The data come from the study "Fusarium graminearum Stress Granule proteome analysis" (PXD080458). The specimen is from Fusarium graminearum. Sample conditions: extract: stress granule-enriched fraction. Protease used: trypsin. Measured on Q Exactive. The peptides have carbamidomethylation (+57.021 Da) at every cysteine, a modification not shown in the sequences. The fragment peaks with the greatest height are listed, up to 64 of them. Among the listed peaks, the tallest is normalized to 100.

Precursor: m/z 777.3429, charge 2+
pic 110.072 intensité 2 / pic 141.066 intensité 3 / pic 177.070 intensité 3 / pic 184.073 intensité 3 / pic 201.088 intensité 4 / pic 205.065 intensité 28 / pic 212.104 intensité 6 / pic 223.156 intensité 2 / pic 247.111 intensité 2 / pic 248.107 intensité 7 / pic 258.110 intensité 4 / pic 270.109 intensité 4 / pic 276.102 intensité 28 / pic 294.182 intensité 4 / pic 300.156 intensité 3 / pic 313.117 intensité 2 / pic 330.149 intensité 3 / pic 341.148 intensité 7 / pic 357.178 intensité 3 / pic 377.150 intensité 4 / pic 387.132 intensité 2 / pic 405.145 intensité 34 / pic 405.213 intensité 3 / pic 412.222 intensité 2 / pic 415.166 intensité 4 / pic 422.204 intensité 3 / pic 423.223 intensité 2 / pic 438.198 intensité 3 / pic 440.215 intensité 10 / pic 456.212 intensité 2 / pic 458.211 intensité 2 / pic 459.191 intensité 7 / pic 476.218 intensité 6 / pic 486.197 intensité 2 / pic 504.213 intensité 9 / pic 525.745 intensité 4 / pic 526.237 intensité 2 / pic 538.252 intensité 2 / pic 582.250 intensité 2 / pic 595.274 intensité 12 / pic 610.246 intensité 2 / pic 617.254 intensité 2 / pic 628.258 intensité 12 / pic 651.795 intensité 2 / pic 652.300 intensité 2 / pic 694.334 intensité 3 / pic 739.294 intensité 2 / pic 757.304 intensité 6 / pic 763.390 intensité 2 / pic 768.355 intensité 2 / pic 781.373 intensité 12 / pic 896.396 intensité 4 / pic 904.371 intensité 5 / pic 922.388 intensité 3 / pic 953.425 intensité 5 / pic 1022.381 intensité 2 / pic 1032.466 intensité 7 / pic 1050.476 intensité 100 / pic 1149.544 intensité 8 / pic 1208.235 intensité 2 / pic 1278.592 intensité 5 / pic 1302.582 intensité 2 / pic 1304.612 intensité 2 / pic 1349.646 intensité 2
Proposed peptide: M(+15.99)GAEVPGDSVGDEFK
Probability: 99%
Molecular formula: C65H100N16O26S
Theoretical neutral mass: 1552.6715 Da
Precursor mass error: -0.2 ppm
Bond coverage: 12 of 14
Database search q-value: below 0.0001
Source protein: 40S ribosomal protein S6 (FUG_LOCUS541992, A0A4U9F5B6)
Location: 32-46
Order taken from the database: M1-G2, F14-K15
Labelled peaks: {"y_10": 1050.476, "b_4": 405.145, "b_2": 205.065, "b_3": 276.102, "y_7": 781.373, "y_5": 595.274, "b_5-64": 440.215, "b_5": 504.213, "y_11": 1149.544, "y_10-18": 1032.466, "a_3": 248.107, "b_4-64": 341.148, "b_3-64": 212.104, "a_5": 476.218, "y_12": 1278.592, "y_9": 953.425, "internal AE": 201.088, "internal PGD": 270.109, "a_4": 377.150, "y_10^2+": 525.745, "internal GAE": 258.110, "y_2": 294.182, "y_8": 896.396, "b_2-64": 141.066, "internal AEV": 300.156, "y_6": 694.334, "a_2": 177.070, "internal GAEV": 357.178, "y_3-18": 405.213, "b_5-18": 486.197, "y_3": 423.223, "y_4": 538.252, "b_4-18": 387.132, "internal PGDSV": 456.212}